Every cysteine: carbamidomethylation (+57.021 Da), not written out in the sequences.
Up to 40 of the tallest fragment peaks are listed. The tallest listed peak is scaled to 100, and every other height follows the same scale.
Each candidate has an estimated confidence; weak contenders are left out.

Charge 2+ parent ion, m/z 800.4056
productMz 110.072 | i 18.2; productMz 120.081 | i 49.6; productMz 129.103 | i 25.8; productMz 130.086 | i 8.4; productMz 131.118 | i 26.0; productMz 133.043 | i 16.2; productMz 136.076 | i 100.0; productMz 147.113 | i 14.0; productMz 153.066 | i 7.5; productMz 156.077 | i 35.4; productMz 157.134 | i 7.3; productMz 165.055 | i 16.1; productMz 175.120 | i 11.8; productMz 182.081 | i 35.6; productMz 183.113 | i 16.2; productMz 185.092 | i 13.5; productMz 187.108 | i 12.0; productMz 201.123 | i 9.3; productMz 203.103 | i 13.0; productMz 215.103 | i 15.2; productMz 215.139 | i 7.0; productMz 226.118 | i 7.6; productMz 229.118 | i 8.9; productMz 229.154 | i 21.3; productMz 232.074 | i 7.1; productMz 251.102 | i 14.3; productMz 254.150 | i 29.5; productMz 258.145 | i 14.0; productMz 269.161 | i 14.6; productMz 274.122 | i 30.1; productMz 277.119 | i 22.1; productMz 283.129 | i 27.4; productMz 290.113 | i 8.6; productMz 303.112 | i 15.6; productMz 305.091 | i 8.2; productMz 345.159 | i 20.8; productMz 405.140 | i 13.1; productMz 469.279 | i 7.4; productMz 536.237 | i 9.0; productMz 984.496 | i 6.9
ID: LCAASIESVEASILH [0.85]
Mods: only the fixed ones
Precursor mass error: -0.5 ppm
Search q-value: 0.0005
Protein's organism: Spodoptera frugiperda
Precursor neutral mass: 1598.797 Da
Termini: one end was not made by the enzyme
Peak identities:
productMz 110.072 | i 18.2 | label immonium H; productMz 120.081 | i 49.6 | label unassigned; productMz 129.103 | i 25.8 | label unassigned; productMz 130.086 | i 8.4 | label unassigned; productMz 131.118 | i 26.0 | label unassigned; productMz 133.043 | i 16.2 | label immonium C(cam); productMz 136.076 | i 100.0 | label unassigned; productMz 147.113 | i 14.0 | label unassigned; productMz 153.066 | i 7.5 | label unassigned; productMz 156.077 | i 35.4 | label y1; productMz 157.134 | i 7.3 | label unassigned; productMz 165.055 | i 16.1 | label unassigned; productMz 175.120 | i 11.8 | label unassigned; productMz 182.081 | i 35.6 | label unassigned; productMz 183.113 | i 16.2 | label unassigned; productMz 185.092 | i 13.5 | label unassigned; productMz 187.108 | i 12.0 | label unassigned; productMz 201.123 | i 9.3 | label unassigned; productMz 203.103 | i 13.0 | label unassigned; productMz 215.103 | i 15.2 | label unassigned; productMz 215.139 | i 7.0 | label unassigned; productMz 226.118 | i 7.6 | label unassigned; productMz 229.118 | i 8.9 | label unassigned; productMz 229.154 | i 21.3 | label unassigned; productMz 232.074 | i 7.1 | label unassigned; productMz 251.102 | i 14.3 | label unassigned; productMz 254.150 | i 29.5 | label unassigned; productMz 258.145 | i 14.0 | label unassigned; productMz 269.161 | i 14.6 | label y2; productMz 274.122 | i 30.1 | label b2; productMz 277.119 | i 22.1 | label unassigned; productMz 283.129 | i 27.4 | label unassigned; productMz 290.113 | i 8.6 | label unassigned; productMz 303.112 | i 15.6 | label unassigned; productMz 305.091 | i 8.2 | label unassigned; productMz 345.159 | i 20.8 | label b3; productMz 405.140 | i 13.1 | label unassigned; productMz 469.279 | i 7.4 | label y4; productMz 536.237 | i 9.0 | label unassigned; productMz 984.496 | i 6.9 | label y9

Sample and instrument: The study covers Spodoptera frugiperda and Trichoplusia ni. Recorded for this sample: strain: Sf21; material: cells; extract: tryptic peptides, high pH reversed-phase prefractionated; method: MaxQuant Andromeda peak list, HCD FTMS. Cleavage enzyme: trypsin. Processing: isotope clusters collapsed and converted to charge 1; other peaks left as measured.